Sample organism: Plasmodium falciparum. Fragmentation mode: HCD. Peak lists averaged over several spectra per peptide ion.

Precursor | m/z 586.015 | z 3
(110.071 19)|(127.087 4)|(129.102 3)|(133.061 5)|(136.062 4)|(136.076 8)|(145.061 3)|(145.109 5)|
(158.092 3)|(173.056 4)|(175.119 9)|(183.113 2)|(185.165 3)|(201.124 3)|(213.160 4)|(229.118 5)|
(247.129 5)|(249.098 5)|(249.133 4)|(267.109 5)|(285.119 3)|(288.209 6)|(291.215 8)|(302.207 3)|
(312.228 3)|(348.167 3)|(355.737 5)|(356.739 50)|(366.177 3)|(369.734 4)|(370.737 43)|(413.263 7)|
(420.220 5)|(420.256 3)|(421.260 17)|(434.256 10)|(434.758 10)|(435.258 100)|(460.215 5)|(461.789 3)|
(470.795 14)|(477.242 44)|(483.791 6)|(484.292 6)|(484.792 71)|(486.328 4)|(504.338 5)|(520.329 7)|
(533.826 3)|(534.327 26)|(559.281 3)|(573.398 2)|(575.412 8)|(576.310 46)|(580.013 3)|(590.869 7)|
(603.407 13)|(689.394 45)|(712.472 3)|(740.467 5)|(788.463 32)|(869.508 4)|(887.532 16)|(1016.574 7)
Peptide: (+144.10)-K(+144.10)SVHEVVLVGGSTR, probability 99%
Mods: an iTRAQ 4-plex tag on the N-terminus and an iTRAQ 4-plex tag on K1; Chemical formula: C71[13C]6H134N22[15N]2O22; Intensity explained: 74%; Order not shown by the fragments: K1-S2, G11-T13
Assignments: 110.07 -> Imm-H, 145.06 -> int(GS), 145.11 -> whole tag, 158.09 -> y_1-NH3, 175.12 -> y_1, 185.17 -> int(VL-CO), 201.12 -> int(EV-CO), 213.16 -> int(VL), 229.12 -> int(EV), 249.10 -> int(HE-H2O), 267.11 -> int(HE), 302.21 -> b_3(2+), 312.23 -> int(VVL), 348.17 -> int(VHE-H2O), 366.18 -> int(VHE), 370.74 -> b_4(2+), 420.22 -> y_4, 435.26 -> b_5(2+), 460.22 -> y_5-NH3, 477.24 -> y_5, 484.79 -> b_6(2+), 486.33 -> b_2-H2O, 504.34 -> b_2, 534.33 -> b_7(2+), 559.28 -> y_6-NH3, 575.41 -> a_3, 576.31 -> y_6, 580.01 -> precursor-H2O(3+), 590.87 -> b_8(2+), 603.41 -> b_3, 689.39 -> y_7, 712.47 -> a_4, 740.47 -> b_4, 788.46 -> y_8, 869.51 -> b_5, 887.53 -> y_9, 1016.57 -> y_10